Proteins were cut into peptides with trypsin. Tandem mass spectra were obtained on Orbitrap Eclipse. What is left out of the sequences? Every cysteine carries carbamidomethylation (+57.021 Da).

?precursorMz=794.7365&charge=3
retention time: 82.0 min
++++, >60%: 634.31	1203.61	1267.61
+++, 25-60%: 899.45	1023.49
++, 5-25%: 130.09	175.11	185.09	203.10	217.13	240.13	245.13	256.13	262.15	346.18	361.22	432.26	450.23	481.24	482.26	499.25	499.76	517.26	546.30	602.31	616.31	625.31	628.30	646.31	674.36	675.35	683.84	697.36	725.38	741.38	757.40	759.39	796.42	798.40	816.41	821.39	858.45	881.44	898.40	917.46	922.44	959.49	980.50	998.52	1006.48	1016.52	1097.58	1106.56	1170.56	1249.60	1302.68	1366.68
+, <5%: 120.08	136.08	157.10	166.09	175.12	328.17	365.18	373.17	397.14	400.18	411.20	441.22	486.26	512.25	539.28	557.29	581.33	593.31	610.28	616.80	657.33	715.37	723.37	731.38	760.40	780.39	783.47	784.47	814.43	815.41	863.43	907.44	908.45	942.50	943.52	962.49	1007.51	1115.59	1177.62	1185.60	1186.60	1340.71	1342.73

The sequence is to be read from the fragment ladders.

Precursor: m/z 794.7365; charge: 3+; neutral mass: 2381.188 Da.

From the C-terminus, the y series, with water plus one proton (19.018) as its origin:
y1 175.12: +156.10 = R
y2 262.15: +87.03 = S
y3 361.22: +99.07 = V
y4 432.26: +71.04 = A
y5 546.30: +114.04 = N
y6 674.36: +128.06 = Q
y7 821.39: +147.03 = M(+15.99)
y8 922.44: +101.05 = T
y9 1023.49: +101.05 = T
y10 1170.56: +147.07 = F
y11 1267.61: +97.05 = P
y12 1366.68: +99.07 = V
Interval from the last y ion to the full peptide (MH+): 1015.51 = unidentified residues

The b ions, taken from the N-terminus, build up from a proton (1.007):
b2 203.10: +202.09 = maybe A + M, or T + T; order not shown
b 517.26: +314.16 = maybe K + W; order not shown
b 646.31: +129.05 = E
b 759.39: +113.08 = L/I
b 816.41: +57.02 = G
b 917.46: +101.05 = T
b 1016.52: +99.06 = V
b 1115.59: +99.07 = V

Result: [gap 202.09][gap 314.16]ELGTVVPFTTM(ox)QNAVSR, incomplete where a mass is shown. L = Leu or Ile.

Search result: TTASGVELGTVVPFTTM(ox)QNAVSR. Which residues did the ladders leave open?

TT weighs 202.095, for the gap of 202.09.
ASGV weighs 314.159, for the gap of 314.16.
The peptide's calculated mass is 2381.190 Da.

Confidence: high
Annotated peaks:
- 120.08: imm(F)
- 157.10: GV internal
- 175.11: a2
- 175.12: y1
- 185.09: b2-H2O
- 203.10: b2
- 217.13: PF-CO internal
- 245.13: PF internal
- 256.13: b3-H2O
- 262.15: y2
- 328.17: PFT-H2O internal
- 346.18: PFT internal
- 361.22: y3
- 373.17: SGVE internal
- 400.18: b5-H2O
- 411.20: y7(2+)
- 432.26: y4
- 499.25: b6-H2O
- 512.25: y9(2+)
- 517.26: b6
- 546.30: y5
- 602.31: y11-CH4SO(2+)
- 625.31: y11-H2O(2+)
- 628.30: b7-H2O
- 634.31: y11(2+)
- 646.31: b7
- 657.33: y6-NH3
- 674.36: y6
- 683.84: y12(2+)
- 741.38: b8-H2O
- 757.40: y7-CH4SO
- 759.39: b8
- 798.40: b9-H2O
- 816.41: b9
- 821.39: y7
- 858.45: y8-CH4SO
- 899.45: b10-H2O
- 917.46: b10
- 922.44: y8
- 959.49: y9-CH4SO
- 998.52: b11-H2O
- 1016.52: b11
- 1023.49: y9
- 1097.58: b12-H2O
- 1106.56: y10-CH4SO
- 1115.59: b12
- 1170.56: y10
- 1203.61: y11-CH4SO
- 1249.60: y11-H2O
- 1267.61: y11
- 1302.68: y12-CH4SO
- 1366.68: y12